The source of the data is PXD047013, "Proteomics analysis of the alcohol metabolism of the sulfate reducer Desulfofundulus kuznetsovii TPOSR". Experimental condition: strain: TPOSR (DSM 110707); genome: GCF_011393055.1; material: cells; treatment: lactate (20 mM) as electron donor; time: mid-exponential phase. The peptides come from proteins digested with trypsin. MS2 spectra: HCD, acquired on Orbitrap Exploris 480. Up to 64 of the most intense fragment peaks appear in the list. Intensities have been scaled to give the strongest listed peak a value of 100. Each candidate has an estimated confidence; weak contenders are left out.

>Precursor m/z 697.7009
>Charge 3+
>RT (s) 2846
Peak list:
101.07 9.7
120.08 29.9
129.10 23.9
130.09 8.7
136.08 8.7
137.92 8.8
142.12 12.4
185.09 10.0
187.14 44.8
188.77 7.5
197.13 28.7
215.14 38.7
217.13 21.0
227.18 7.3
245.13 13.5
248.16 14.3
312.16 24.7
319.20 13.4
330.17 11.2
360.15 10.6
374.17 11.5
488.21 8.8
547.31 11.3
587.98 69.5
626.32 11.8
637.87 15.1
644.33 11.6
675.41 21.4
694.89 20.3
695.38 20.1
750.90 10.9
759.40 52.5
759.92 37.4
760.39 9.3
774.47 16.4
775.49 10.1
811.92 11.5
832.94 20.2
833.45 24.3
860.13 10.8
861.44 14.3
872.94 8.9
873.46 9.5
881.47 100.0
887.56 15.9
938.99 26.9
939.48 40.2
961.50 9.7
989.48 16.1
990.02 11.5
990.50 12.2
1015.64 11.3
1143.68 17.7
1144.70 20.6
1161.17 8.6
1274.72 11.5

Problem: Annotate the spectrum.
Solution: 248.16 [y2 +TK] | 319.20 [y3 +A] | 547.31 [y5 +EV] | 675.41 [y6 +K] | 774.47 [y7 +V] | 887.56 [y8 +L] | 1015.64 [y9 +Q] | 1143.68 [y11 +GA] | 1274.72 [y12 +M] | 637.87 [y12++] | 694.89 [y13++ +N] | 759.40 [y14++ +E] | 832.94 [y15++ +F] | 881.47 [y16++ +P] | 587.98 [y16+++] | 938.99 [y17++ +D] | 626.32 [y17+++] | 215.14 [b2 +LT] | 330.17 [b3 +D] | 129.10 [y1-H2O] | 130.09 [y1-NH3] | 750.90 [y14-NH3++] | 197.13 [b2-H2O] | 312.16 [b3-H2O] | 187.14 [a2] | 217.13 [PF-CO internal] | 245.13 [PF internal] | 374.17 [PFE internal] | 101.07 [imm(Q)] | 120.08 [imm(F)]

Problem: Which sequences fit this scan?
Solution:
1) LTDPFENMGAQLVKEVATK (99%)